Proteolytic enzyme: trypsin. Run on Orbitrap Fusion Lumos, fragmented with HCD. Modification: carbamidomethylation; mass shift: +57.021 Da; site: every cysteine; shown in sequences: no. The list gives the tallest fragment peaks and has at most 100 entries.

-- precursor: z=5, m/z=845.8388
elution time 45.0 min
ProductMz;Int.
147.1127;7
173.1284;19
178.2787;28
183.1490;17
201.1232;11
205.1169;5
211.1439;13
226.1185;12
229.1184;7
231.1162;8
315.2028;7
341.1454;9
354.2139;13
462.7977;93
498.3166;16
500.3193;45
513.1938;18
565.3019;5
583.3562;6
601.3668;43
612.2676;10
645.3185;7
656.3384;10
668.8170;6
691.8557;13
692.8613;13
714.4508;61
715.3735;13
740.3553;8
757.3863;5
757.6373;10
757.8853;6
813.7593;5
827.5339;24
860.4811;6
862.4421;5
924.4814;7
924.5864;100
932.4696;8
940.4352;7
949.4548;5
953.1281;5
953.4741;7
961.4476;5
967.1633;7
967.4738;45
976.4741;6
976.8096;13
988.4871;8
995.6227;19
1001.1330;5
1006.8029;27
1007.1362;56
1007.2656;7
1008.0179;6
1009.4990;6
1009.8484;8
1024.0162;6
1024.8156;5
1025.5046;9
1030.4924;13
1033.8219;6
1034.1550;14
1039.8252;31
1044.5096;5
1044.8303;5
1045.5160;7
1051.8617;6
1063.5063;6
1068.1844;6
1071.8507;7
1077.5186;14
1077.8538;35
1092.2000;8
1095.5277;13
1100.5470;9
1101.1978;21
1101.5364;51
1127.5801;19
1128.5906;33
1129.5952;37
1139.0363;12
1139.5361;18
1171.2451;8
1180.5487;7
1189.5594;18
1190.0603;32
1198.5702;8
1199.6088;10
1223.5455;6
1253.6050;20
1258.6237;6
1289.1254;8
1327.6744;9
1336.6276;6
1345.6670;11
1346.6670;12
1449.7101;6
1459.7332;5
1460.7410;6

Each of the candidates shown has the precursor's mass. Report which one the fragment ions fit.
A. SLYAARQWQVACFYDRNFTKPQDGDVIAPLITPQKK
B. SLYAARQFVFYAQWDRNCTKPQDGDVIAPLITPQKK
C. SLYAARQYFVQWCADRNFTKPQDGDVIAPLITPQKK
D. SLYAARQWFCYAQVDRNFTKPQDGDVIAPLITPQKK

C.

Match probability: 99%
Annotated peaks: 147.1127 is y1+ | 173.1284 is a2+ | 183.1490 is int(PL-CO) | 201.1232 is b2+ | 211.1439 is int(PL) | 226.1185 is int(PQ) | 341.1454 is int(PQD) | 354.2139 is int(KPQ) | 462.7977 is y8++ | 498.3166 is y9++ | 500.3193 is y4+ | 513.1938 is int(PQDGD) | 583.3562 is y5-H2O+ | 601.3668 is y5+ | 714.4508 is y6+ | 757.3863 is b12++ | 757.8853 is b12++ isotope | 827.5339 is y7+ | 860.4811 is y16++ | 924.5864 is y8+ | 949.4548 is b23+++ | 953.4741 is b8+ | 995.6227 is y9+ | 1006.8029 is b25+++ | 1007.1362 is b25+++ isotope | 1039.8252 is b26+++ | 1077.5186 is b27+++ | 1077.8538 is b27+++ isotope | 1100.5470 is b9+ | 1101.1978 is b28+++ | 1101.5364 is b28+++ isotope | 1139.0363 is b18++ | 1139.5361 is b18++ isotope | 1171.2451 is b30+++ | 1180.5487 is b19-H2O++ | 1189.5594 is b19++ | 1190.0603 is b19++ isotope | 1199.6088 is b10+ | 1253.6050 is b20++ | 1327.6744 is b11+
Probably mixed in: TRGGSPYNQFDIIPGDTLGGHTGPAGDSWLPAK, 4+, precursor 846.42. Ions: 315.2028 is y3+ | 961.4476 is b9+ | 1223.5455 is b11+ | 1336.6276 is b12+ | 1449.7101 is b13+